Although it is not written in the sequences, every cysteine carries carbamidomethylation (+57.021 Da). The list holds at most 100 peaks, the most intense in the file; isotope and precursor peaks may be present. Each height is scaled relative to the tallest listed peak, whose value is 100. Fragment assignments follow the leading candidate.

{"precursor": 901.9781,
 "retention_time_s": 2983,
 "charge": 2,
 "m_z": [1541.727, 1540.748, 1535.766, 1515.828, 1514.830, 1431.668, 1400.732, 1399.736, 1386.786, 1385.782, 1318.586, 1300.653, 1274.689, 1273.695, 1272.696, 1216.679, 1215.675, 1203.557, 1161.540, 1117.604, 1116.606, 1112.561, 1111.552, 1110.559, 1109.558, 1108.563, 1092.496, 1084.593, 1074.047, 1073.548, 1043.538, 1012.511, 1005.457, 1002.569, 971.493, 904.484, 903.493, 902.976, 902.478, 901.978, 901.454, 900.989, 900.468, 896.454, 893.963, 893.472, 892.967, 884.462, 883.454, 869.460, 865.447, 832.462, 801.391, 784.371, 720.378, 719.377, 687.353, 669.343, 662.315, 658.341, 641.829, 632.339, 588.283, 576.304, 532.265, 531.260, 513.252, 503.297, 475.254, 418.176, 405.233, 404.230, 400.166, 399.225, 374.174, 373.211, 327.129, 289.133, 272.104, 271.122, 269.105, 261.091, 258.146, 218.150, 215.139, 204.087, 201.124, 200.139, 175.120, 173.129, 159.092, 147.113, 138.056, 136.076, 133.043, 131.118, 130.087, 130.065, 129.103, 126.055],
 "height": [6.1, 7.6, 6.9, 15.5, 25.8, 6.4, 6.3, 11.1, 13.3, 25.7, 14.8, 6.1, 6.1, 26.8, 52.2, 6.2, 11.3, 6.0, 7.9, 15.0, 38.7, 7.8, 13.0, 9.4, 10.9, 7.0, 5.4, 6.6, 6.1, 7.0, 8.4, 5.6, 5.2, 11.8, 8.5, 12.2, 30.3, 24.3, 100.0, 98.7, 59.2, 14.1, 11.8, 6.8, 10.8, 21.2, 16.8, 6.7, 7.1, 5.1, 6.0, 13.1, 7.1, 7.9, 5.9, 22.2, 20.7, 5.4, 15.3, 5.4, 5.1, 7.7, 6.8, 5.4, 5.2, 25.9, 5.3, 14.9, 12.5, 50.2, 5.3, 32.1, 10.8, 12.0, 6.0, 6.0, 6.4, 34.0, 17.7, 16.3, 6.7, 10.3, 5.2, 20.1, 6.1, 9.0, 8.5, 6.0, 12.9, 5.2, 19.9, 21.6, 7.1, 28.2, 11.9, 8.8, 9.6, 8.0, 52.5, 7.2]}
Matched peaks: 129.103 = y_1-H2O; 130.087 = y_1-NH3; 133.043 = a_1; 147.113 = y_1; 159.092 = imm W; 200.139 = y_2-H2O; 201.124 = y_2-NH3; 218.150 = y_2; 258.146 = internal KE; 271.122 = b_2-H2O; 272.104 = b_2-NH3; 289.133 = b_2; 399.225 = internal ELGV; 400.166 = b_3-H2O; 404.230 = y_3; 405.233 = y_3 M+1; 418.176 = b_3; 503.297 = y_4; 513.252 = b_4-H2O; 531.260 = b_4; 532.265 = b_4 M+1; 588.283 = b_5; 632.339 = y_5; 641.829 = b_12-H2O^2; 669.343 = b_6-H2O; 687.353 = b_6; 719.377 = y_6; 720.378 = y_6 M+1; 784.371 = b_7-NH3; 801.391 = b_7; 832.462 = y_7; 892.967 = prec-H2O^2; 893.472 = prec-NH3^2; 901.978 = prec^2; 902.478 = prec^2 M+1; 902.976 = prec^2 M+2; 971.493 = b_9; 1002.569 = y_9; 1084.593 = b_10; 1116.606 = y_10; 1117.604 = y_10 M+1; 1215.675 = y_11; 1216.679 = y_11 M+1; 1272.696 = y_12; 1273.695 = y_12 M+1; 1274.689 = y_12 M+2; 1300.653 = b_12; 1385.782 = y_13; 1386.786 = y_13 M+1; 1399.736 = b_13; 1400.732 = b_13 M+1; 1514.830 = y_14; 1515.828 = y_14 M+1
Candidate: CKELGVNVALSEVWAK
Estimated probability: 0.99
Calculated monoisotopic mass: 1801.9397 Da
Error: +1.1 ppm
Bonds covered: 13 of 15
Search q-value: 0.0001
Neutral mass: 1801.942 Da
Order not fixed by the main ion series: C1-K2, V8-A9

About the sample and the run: The protease here was trypsin.